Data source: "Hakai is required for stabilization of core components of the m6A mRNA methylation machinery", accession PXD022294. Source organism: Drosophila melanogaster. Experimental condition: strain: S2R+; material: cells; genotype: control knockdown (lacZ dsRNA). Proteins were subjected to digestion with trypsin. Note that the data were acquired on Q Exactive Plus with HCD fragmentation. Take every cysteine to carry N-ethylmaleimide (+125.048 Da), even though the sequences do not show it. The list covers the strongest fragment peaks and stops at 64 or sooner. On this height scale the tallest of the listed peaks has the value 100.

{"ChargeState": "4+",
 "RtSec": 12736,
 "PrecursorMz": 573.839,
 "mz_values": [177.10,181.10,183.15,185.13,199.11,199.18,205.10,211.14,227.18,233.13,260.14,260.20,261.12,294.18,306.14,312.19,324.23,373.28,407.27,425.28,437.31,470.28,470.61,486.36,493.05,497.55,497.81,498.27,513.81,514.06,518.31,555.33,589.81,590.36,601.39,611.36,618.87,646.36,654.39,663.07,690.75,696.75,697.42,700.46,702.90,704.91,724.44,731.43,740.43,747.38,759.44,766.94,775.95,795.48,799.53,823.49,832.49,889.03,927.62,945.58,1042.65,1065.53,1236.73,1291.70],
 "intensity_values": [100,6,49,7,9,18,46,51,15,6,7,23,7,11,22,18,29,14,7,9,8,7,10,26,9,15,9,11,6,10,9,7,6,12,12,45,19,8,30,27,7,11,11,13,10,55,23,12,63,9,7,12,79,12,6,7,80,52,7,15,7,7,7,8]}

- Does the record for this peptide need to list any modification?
  None.

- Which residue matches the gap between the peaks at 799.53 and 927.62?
  Observed 128.09, residue mass 128.09, matched to lysine (K).

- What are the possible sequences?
  GFTPLILAATAGHDKVVDILLK
How sure: almost certain, 99%

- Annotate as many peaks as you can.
  a2 177.10; int(TP-H2O) 181.10; int(PL-CO) 183.15; int(LA) 185.13; int(TP) 199.11; int(LI-CO) 199.18; b2 205.10; int(PL) 211.14; int(LI) 227.18; y2 260.20; int(TPL-H2O) 294.18; b3 306.14; int(TPL) 312.19; int(PLI) 324.23; y3 373.28; int(TPLI) 425.28; int(PLIL) 437.31; y13³⁺ 470.28; y13³⁺ 13C 470.61; y4 486.36; y19⁴⁺ 497.55; y19⁴⁺ 13C 497.81; b5-H2O 498.27; y16³⁺ 555.33; y10²⁺ 590.36; y5 601.39; b6-H2O 611.36; y11²⁺ 618.87; y12²⁺ 654.39; y19³⁺ 663.07; y20³⁺ 696.75; y6 700.46; y13²⁺ 704.91; b7-H2O 724.44; y14-H2O²⁺ 731.43; y14²⁺ 740.43; y15-H2O²⁺ 766.94; y15²⁺ 775.95; b8-H2O 795.48; y7 799.53; y16-H2O²⁺ 823.49; y16²⁺ 832.49; y17²⁺ 889.03; y8 927.62; y18²⁺ 945.58; y9 1042.65; y11 1236.73